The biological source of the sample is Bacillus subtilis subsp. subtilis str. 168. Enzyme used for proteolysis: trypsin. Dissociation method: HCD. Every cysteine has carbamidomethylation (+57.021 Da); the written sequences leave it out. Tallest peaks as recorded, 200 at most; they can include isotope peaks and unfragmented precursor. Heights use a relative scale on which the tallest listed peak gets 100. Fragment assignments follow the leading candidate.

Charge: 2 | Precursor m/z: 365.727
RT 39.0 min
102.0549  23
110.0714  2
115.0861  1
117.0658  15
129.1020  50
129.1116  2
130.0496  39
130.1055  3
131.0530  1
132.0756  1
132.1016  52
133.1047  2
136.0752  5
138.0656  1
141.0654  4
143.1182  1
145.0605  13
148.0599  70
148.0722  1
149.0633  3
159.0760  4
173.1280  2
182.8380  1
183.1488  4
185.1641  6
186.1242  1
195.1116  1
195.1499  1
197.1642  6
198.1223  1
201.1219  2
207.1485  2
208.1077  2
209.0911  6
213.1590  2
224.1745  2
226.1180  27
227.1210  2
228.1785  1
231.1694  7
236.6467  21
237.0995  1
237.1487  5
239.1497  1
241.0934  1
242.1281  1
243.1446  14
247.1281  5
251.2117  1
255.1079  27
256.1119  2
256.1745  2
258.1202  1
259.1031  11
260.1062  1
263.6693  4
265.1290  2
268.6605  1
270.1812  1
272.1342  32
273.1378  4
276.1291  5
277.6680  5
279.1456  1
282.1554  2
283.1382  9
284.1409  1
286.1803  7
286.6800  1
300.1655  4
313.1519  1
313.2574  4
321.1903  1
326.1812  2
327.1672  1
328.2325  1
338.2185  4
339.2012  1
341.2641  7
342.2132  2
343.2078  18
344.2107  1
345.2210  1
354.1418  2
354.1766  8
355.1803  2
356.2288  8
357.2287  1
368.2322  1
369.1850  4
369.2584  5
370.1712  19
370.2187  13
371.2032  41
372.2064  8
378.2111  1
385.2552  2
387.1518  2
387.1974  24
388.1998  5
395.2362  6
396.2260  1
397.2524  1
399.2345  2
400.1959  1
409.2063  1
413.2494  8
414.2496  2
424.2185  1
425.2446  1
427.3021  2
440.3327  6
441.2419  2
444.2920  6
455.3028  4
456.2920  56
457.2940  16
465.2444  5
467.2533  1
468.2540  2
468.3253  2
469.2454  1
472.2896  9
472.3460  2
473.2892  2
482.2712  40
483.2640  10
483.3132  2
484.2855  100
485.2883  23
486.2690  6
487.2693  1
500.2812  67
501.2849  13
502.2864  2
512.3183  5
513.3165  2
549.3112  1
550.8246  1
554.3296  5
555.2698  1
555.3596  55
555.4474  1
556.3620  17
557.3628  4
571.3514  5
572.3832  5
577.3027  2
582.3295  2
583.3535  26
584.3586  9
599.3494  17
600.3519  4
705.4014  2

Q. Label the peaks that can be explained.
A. 500.2812 b5, 132.1016 y1, 482.2712 b5-18, 387.1974 b4, 370.1712 b4-17, 599.3494 b6, 117.0658 a2, 145.0605 b2, 501.2849 b5 M+1, 259.1031 b3, 472.2896 a5, 413.2494 int GNKL, 356.2288 int NKL, 231.1694 y2, 388.1998 b4 M+1, 571.3514 a6, 600.3519 b6 M+1, 369.1850 b4-18, 300.1655 int GNK, 502.2864 b5 M+2, 133.1047 y1 M+1, 213.1590 y2-18, 473.2892 a5 M+1, 472.3460 y4, 414.2496 int GNKL M+1, 241.0934 b3-18, 357.2287 int NKL M+1, 260.1062 b3 M+1, 242.1281 b5-17^2

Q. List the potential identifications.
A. SGNKLVL
Reliability: probable, 90%

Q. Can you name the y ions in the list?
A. y1, y2 and y4.

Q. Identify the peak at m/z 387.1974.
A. m/z 387.1974 is identified as b4, representing the first 4 residues (SGNK), charge 1+.

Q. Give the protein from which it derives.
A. Large ribosomal subunit protein uL6 (rplF, P46898), residues 100 to 106.

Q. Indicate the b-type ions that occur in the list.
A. b2, b3, b4, b5 and b6.